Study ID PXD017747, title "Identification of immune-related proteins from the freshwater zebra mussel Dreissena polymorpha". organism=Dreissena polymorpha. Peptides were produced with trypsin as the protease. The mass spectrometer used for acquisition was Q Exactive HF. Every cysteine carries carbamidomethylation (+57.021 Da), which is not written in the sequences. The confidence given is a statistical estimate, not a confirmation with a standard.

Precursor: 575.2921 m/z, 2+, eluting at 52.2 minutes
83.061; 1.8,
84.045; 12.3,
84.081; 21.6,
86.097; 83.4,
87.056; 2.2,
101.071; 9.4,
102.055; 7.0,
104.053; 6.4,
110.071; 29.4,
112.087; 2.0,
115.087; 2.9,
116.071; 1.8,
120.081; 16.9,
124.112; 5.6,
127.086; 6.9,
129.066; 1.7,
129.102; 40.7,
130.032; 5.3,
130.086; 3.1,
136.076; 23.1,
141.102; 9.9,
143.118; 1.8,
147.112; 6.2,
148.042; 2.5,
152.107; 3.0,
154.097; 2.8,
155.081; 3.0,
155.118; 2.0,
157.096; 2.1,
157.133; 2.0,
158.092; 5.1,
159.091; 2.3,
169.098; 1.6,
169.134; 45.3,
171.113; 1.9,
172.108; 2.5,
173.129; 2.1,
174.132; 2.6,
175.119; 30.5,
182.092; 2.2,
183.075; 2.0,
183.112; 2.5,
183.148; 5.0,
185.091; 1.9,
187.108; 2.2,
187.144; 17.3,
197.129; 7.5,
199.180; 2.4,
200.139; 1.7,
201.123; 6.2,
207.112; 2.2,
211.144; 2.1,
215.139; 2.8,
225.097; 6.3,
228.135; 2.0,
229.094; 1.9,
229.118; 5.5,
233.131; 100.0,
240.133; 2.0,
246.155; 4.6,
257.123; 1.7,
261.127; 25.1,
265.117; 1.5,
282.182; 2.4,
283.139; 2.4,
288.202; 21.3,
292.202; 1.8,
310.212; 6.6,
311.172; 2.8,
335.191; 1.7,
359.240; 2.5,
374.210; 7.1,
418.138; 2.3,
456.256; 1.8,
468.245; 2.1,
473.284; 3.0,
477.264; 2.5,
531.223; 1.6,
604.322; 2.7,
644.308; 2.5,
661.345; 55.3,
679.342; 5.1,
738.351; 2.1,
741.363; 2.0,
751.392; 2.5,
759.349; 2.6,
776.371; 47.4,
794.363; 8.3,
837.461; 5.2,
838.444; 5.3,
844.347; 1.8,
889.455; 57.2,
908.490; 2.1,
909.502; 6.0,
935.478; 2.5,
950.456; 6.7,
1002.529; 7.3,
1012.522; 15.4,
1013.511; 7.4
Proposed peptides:
  M[+15.9949]IIDGMNIAR: firm, 99%
PTMs: oxidation on M1 | Mass error: +1.3 ppm | Bond coverage: 8 of 9 | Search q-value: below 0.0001 | Protein: Pyruvate kinase (DPMN_181123, A0A9D4I507) | Residues: 120-129 | Organism: Dreissena polymorpha
Annotated peaks: 233.13 -> a2+; 86.10 -> imm L/I; 889.46 -> y8+; 661.35 -> y6+; 776.37 -> y7+; 175.12 -> y1+; 261.13 -> b2+; 197.13 -> b2-CH4SO+; 374.21 -> b3+; 310.21 -> b3-CH4SO+; 104.05 -> imm M; 201.12 -> int. ID-CO; 229.12 -> int. ID; 158.09 -> y1-NH3+; 246.16 -> y2+; 473.28 -> y4+; 604.32 -> y5+; 759.35 -> y7-NH3+; 359.24 -> y3+; 418.14 -> int. DGMN; 87.06 -> imm N; 228.14 -> int. NI; 112.09 -> imm R-NH3; 456.26 -> y4-NH3+; 200.14 -> int. NI-CO